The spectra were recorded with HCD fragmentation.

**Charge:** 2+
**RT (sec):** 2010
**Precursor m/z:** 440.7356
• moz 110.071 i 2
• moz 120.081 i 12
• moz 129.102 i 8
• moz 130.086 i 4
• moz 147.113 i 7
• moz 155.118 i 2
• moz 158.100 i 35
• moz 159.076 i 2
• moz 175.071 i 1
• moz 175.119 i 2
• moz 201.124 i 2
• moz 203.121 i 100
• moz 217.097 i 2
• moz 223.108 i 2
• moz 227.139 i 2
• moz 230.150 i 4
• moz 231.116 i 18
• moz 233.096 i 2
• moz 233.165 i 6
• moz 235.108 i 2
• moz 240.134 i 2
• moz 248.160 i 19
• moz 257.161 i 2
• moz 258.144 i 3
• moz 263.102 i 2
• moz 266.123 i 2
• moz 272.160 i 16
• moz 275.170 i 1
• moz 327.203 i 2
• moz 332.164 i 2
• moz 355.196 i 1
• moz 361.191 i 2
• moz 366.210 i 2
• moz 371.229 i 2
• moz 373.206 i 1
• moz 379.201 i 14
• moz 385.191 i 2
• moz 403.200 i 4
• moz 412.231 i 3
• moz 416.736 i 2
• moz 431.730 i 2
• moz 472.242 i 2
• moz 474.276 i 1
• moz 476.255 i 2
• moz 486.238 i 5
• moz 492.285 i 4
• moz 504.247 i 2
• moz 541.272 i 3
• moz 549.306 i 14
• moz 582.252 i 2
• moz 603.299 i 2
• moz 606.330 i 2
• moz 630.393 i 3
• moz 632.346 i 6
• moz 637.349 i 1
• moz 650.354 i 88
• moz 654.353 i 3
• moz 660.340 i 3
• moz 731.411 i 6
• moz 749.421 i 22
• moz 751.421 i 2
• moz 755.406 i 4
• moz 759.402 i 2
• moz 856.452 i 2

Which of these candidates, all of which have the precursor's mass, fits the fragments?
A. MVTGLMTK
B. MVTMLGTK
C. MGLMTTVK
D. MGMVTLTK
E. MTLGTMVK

Answer: A
Matched b and y ions per candidate: 9 for A, 7 for B, 2 for C, 3 for D and 5 for E.

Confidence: 99%
Fragment assignments: 129.102: y1-H2O | 130.086: y1-NH3 | 147.113: y1 | 159.076: internal TG | 201.124: internal VT | 203.121: a2 | 230.150: y2-H2O | 231.116: b2 | 233.096: internal MT | 240.134: internal VTG-H2O | 248.160: y2 | 258.144: internal VTG | 272.160: internal TGL | 332.164: b3 | 361.191: y3-H2O | 366.210: y7-H2O²⁺ | 371.229: internal VTGL | 379.201: y3 | 403.200: internal TGLM | 431.730: precursor-H2O²⁺ | 474.276: y4-H2O | 492.285: y4 | 549.306: y5 | 632.346: y6-H2O | 650.354: y6 | 731.411: y7-H2O | 749.421: y7